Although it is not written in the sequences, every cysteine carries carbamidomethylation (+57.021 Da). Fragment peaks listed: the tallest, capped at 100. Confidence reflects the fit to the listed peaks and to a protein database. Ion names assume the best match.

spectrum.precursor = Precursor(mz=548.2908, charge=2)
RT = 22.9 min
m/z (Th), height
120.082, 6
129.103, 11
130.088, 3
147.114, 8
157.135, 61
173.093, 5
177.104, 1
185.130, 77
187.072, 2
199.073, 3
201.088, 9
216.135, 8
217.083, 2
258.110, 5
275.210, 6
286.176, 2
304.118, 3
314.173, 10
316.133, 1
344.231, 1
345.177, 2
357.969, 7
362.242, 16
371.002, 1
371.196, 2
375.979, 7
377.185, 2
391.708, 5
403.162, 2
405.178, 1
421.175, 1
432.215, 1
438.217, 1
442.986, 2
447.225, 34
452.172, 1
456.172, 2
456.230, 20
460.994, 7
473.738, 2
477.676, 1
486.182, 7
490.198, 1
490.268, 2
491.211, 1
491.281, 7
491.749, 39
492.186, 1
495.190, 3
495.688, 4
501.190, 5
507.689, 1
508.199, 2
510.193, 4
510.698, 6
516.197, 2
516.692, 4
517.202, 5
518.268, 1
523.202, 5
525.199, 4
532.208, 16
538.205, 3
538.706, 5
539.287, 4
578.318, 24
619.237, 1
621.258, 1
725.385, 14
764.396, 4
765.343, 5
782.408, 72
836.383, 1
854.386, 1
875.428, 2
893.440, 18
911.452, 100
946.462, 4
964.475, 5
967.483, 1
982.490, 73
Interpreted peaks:
y8: 911.452
b2: 185.130
y9: 982.490
y7: 782.408
a2: 157.135
y9^2: 491.749
y8-H2O^2: 447.225
y5: 578.318
y8^2: 456.230
y8-H2O: 893.440
y3: 362.242
y6: 725.385
y1-H2O: 129.103
b3: 314.173
int(AE): 201.088
int(SK): 216.135
y1: 147.114
y4: 491.281
y2: 275.210
immonium F: 120.082
y7^2: 391.708
int(AE-CO): 173.093
y9-H2O: 964.475
int(AEG): 258.110
y7-H2O: 764.396
prec-H2O^2: 539.287
int(SE-H2O): 199.073
int(SES): 304.118
y1-NH3: 130.088
a5: 490.268
a3: 286.176
int(SE): 217.083
int(ESK): 345.177
int(EG): 187.072
b4: 371.196
b5: 518.268
int(EGFS): 421.175
y3-H2O: 344.231
int(SESK): 432.215
int(AEGF): 405.178
Peptide: IAEGFSESKK 99%
PTMs: none
Chemical formula: C48H78N12O17
Calculated mass: 1094.5608 Da
Matched intensity: 84%
Organism: Homo sapiens
Observed mass: 1094.567 Da
Order not fixed by the main ion series: none

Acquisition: The sample comes from Homo sapiens. Digestion enzyme: trypsin. Fragmentation mode: HCD.